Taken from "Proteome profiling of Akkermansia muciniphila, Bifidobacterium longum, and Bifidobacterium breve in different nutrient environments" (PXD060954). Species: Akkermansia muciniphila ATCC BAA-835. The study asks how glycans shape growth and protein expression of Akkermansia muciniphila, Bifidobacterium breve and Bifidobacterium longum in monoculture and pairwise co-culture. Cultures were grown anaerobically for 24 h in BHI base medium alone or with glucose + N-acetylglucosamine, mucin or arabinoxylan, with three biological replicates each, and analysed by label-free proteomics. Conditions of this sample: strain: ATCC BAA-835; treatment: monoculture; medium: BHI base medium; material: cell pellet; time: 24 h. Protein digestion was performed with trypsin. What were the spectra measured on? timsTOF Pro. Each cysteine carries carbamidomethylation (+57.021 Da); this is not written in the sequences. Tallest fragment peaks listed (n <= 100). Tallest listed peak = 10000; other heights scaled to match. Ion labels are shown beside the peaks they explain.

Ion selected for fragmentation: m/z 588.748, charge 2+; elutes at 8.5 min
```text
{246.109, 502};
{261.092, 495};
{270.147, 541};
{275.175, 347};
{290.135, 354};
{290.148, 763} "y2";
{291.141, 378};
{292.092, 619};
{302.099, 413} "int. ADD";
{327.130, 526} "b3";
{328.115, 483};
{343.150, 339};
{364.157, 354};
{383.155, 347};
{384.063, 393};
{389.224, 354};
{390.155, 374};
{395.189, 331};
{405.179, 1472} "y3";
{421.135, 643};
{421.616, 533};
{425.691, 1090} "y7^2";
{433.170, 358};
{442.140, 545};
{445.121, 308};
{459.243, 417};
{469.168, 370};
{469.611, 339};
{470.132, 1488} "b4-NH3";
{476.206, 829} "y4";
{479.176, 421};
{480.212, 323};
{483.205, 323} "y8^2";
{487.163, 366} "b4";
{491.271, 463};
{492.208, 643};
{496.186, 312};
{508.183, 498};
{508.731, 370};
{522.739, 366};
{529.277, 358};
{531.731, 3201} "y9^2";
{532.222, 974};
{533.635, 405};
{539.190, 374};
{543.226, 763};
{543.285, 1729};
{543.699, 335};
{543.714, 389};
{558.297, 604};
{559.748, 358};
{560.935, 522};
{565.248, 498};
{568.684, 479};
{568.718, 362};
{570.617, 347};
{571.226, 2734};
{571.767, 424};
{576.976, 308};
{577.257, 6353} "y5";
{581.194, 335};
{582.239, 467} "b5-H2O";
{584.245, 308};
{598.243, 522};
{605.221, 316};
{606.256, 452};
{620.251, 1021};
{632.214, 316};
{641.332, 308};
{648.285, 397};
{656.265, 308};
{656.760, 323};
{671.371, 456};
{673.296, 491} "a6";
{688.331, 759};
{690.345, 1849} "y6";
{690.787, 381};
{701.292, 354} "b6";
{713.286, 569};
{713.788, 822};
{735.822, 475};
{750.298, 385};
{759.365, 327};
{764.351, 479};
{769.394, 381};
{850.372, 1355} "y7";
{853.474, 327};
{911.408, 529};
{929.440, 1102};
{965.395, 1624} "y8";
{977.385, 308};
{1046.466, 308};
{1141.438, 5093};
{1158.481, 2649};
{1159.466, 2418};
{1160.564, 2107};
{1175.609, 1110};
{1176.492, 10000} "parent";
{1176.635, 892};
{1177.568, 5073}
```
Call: NPDCITADDR, 99%
Monoisotopic mass: 1175.4877 Da; Cleavages seen: 8 of 9; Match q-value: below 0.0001; Protein's organism: Akkermansia muciniphila